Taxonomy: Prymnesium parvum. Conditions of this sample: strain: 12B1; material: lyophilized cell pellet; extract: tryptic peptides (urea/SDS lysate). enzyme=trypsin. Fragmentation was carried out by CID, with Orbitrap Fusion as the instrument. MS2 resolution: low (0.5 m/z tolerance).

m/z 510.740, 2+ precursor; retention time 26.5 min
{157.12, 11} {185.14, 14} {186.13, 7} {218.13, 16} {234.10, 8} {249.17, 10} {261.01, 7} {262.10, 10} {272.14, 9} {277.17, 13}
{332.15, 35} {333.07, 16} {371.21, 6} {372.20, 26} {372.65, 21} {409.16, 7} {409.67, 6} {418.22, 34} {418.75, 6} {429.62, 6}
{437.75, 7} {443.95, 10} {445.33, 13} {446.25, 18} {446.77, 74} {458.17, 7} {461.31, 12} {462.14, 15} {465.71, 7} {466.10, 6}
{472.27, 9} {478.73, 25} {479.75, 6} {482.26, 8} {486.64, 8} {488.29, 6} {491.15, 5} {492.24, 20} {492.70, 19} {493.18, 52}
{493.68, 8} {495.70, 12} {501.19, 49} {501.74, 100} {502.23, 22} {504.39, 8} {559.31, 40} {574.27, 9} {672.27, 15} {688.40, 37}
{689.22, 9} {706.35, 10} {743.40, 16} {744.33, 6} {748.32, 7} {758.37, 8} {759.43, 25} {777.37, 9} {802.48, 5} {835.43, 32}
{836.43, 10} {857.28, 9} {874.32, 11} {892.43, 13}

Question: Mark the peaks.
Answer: 218.13 (y2+ +AK), 332.15 (y3+ +N), 445.33 (y4+ +I), 559.31 (y5+ +N), 688.40 (y6+ +E), 835.43 (y7+ +M(ox)), 418.22 (y7++), 892.43 (y8+ +G), 446.77 (y8++), 482.26 (y9++ +A), 333.07 (b4+), 462.14 (b5+ +E), 874.32 (b9+), 409.16 (y7-H2O++), 672.27 (b7-NH3+), 857.28 (b9-NH3+), 501.74 (p-H2O++), 836.43 (y7+ iso1)

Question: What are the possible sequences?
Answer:
1) GAGM(ox)ENINAK 99%

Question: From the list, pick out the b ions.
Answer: b4, b5 and b9.

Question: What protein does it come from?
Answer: Ribosomal protein eL8/eL30/eS12/Gadd45 domain-containing protein (AB1Y20_007858, A0AB34IT12), residues 13 to 22.

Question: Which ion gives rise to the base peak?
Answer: At m/z 501.74: p-H2O++, corresponding to the whole peptide after loss of water.

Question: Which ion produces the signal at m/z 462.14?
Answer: m/z 462.14 = b5+; the first 5 residues (GAGME), charge 1+.